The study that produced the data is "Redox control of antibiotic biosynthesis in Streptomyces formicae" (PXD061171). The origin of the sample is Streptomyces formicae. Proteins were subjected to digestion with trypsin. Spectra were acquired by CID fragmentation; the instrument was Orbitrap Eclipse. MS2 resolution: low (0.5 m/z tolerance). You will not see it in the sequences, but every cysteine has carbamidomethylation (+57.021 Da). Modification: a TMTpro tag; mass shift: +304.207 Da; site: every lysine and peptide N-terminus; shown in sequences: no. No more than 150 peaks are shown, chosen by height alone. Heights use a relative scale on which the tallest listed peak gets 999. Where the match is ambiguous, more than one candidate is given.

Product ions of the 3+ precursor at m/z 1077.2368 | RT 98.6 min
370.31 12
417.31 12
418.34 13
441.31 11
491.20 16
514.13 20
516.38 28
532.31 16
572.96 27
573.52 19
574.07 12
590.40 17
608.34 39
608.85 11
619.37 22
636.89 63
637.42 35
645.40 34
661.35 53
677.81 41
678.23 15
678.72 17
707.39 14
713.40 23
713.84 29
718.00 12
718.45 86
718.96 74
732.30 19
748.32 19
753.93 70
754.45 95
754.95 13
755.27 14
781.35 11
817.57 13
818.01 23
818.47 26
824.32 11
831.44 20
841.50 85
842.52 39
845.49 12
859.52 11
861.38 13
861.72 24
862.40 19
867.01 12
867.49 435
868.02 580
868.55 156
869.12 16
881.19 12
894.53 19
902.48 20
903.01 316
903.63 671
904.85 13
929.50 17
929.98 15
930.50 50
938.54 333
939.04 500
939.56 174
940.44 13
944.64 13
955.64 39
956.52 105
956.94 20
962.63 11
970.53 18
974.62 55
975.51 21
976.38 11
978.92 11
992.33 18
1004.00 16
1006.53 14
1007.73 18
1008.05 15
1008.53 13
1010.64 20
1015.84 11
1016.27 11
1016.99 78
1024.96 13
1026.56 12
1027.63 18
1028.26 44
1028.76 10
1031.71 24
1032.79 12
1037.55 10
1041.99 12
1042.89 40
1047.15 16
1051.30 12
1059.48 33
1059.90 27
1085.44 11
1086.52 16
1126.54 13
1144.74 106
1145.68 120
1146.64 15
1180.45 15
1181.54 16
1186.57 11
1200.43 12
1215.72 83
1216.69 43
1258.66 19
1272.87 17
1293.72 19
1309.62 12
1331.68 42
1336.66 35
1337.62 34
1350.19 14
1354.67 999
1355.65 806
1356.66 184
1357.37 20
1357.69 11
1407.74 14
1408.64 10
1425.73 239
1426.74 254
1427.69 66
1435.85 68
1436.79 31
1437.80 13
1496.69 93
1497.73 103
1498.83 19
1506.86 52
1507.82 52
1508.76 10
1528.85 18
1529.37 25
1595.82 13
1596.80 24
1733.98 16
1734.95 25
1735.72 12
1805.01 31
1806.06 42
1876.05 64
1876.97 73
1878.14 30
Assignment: SAGVEILGIAGYAQVAAPGDDEPVLDEIR [99%]
Mass error: +1.5 ppm
Intensity explained: 51%
Bonds covered: 13 of 28
Organism: Streptomyces formicae
Measured neutral mass: 3228.689 Da
Residues whose order the peaks leave open: S1-V4, E5-L7, G11-Y12, P18-E22, P23-V24, L25-R29
Peaks accounted for:
  619.37 b4
  645.40 y5
  677.81 y12++
  713.40 y13++
  718.45 b12++
  818.01 b14++
  841.50 y7
  842.52 y7 M+1
  867.49 b15++
  903.01 b16++
  938.54 b17++
  956.52 b7-H2O
  974.62 b7
  975.51 b7 M+1
  1031.71 b8
  1032.79 b8 M+1
  1144.74 b9
  1215.72 b10
  1216.69 b10 M+1
  1336.66 y12-H2O
  1354.67 y12
  1355.65 y12 M+1
  1425.73 y13
  1426.74 y13 M+1
  1435.85 b12
  1436.79 b12 M+1
  1496.69 y14
  1497.73 y14 M+1
  1506.86 b13
  1507.82 b13 M+1
  1805.01 b16
  1806.06 b16 M+1
  1876.05 b17
  1876.97 b17 M+1